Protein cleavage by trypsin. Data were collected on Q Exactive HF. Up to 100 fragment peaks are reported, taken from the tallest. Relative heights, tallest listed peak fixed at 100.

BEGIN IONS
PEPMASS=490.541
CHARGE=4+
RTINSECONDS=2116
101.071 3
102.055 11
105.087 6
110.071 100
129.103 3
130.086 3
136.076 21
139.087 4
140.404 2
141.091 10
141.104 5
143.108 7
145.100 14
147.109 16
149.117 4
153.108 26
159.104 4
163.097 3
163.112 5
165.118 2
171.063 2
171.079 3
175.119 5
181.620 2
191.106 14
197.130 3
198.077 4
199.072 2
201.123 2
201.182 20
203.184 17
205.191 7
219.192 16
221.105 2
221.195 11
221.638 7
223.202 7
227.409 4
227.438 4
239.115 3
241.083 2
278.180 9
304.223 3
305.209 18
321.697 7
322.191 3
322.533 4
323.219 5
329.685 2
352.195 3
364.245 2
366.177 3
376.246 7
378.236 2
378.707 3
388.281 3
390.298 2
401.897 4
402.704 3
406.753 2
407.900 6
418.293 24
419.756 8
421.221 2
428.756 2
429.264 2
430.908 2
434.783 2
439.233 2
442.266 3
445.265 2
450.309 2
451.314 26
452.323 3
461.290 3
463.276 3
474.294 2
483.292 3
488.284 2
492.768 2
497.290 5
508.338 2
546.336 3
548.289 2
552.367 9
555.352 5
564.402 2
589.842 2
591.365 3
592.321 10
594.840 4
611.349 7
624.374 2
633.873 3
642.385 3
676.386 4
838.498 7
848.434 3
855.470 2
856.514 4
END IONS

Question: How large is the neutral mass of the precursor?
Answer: Applying (m/z − 1.00728) × 4 yields 1958.135 Da.

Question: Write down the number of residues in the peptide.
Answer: Its length is 12 residues.

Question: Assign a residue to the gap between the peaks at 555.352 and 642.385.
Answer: The residue mass of serine (S) is 87.032, which matches the gap of 87.033.

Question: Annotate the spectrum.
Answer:
  451.31 y1 +K(itraq8)
  552.37 y2 +T
  418.29 b1 +(itraq8)-I
  555.35 b2 +H
  278.18 b2^2
  642.39 b3 +S
  321.70 b3^2
  378.24 b4^2 +L
  856.51 b5 +T
  428.76 b5^2
  497.29 b6^2 +H
  611.35 b8^2 +LD
  407.90 b8^3
  624.37 b3-H2O
  838.50 b5-H2O
  419.76 b5-H2O^2
  488.28 b6-H2O^2
  390.30 a1
  352.20 internal LTH
  366.18 internal HLD
  110.07 imm(H)
  305.21 cleaved tag

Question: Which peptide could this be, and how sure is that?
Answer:
- (itraq8)-IHSLTHLDSVTK(itraq8) [0.99]

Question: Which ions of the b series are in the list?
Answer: b1, b2, b3, b4, b5, b6 and b8.